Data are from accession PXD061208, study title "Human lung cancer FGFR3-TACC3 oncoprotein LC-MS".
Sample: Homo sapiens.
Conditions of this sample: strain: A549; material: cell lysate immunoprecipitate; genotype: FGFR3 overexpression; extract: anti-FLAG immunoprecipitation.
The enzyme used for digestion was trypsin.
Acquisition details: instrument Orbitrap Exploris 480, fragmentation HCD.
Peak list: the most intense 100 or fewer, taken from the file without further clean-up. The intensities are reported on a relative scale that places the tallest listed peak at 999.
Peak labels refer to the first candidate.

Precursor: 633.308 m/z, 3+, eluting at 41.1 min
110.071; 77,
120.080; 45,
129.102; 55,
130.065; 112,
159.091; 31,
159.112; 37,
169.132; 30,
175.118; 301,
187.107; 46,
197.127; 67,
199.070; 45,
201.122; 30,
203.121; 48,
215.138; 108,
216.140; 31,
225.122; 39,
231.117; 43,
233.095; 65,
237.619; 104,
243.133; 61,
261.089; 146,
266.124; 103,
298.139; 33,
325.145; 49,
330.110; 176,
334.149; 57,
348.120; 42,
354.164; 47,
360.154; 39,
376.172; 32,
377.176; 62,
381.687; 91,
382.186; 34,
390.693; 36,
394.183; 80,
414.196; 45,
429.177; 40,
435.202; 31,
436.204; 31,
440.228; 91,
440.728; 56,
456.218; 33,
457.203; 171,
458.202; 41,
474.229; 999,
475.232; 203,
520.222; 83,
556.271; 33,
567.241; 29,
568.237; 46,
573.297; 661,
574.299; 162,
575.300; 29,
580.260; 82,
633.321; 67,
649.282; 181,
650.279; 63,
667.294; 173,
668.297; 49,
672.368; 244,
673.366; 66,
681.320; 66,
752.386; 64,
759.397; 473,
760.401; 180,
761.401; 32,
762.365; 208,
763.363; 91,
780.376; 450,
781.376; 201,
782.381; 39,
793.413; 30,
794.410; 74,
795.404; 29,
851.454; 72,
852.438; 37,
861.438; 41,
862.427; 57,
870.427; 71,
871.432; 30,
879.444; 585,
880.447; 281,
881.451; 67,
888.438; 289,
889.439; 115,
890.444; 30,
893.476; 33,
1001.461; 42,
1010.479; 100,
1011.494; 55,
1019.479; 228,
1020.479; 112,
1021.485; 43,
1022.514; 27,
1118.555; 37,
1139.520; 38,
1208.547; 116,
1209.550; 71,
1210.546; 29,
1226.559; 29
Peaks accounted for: 175.12 = y_1 +R | 377.18 = y_3 +SD | 474.23 = y_4 +P | 237.62 = y_4++ | 573.30 = y_5 +V | 672.37 = y_6 +V | 759.40 = y_7 +S | 888.44 = y_8 +E | 1019.48 = y_9 +M | 1118.56 = y_10 +V | 266.12 = b_2 +HQ | 394.18 = b_3 +Q | 580.26 = b_4 +W | 667.29 = b_5 +S | 334.15 = b_5++ | 780.38 = b_6 +L | 390.69 = b_6++ | 879.44 = b_7 +V | 440.23 = b_7++ | 1010.48 = b_8 +M | 1139.52 = b_9 +E | 1226.56 = b_10 +S | 360.15 = y_3-NH3 | 456.22 = y_4-H2O | 457.20 = y_4-NH3 | 556.27 = y_5-NH3 | 870.43 = y_8-H2O | 1001.46 = y_9-H2O | 376.17 = b_3-H2O | 649.28 = b_5-H2O | 325.15 = b_5-H2O++ | 762.37 = b_6-H2O | 381.69 = b_6-H2O++ | 861.44 = b_7-H2O | 1208.55 = b_10-H2O | 752.39 = a_6 | 851.45 = a_7 | 159.11 = internal SV-CO | 169.13 = internal VP-CO | 187.11 = internal SV | 197.13 = internal VP | 201.12 = internal SL | 203.12 = internal VM-CO | 231.12 = internal VM | 233.10 = internal ME-CO | 261.09 = internal ME | 330.11 = internal MES-H2O | 348.12 = internal MES | 110.07 = immonium H | 159.09 = immonium W | 382.19 = b_6-H2O++ isotope | 440.73 = b_7++ isotope | 458.20 = y_4-NH3 isotope | 475.23 = y_4 isotope | 574.30 = y_5 isotope | 575.30 = y_5 2nd isotope | 650.28 = b_5-H2O isotope | 668.30 = b_5 isotope | 673.37 = y_6 isotope | 760.40 = y_7 isotope | 761.40 = y_7 2nd isotope | 763.36 = b_6-H2O isotope | 781.38 = b_6 isotope | 782.38 = b_6 2nd isotope | 871.43 = y_8-H2O isotope | 880.45 = b_7 isotope | 881.45 = b_7 2nd isotope | 889.44 = y_8 isotope | 890.44 = y_8 2nd isotope | 1020.48 = y_9 isotope | 1021.49 = y_9 2nd isotope | 1209.55 = b_10-H2O isotope | 1210.55 = b_10-H2O 2nd isotope
Peptide candidates:
- HQQWSLVMESVVPSDR	99%
Mods: none
Molecular formula: C82H128N24O26S
Cleavages seen: 13 of 15
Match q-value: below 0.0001
Neutral mass: 1896.902 Da
Stretches of unproven order: H1-Q2, S14-D15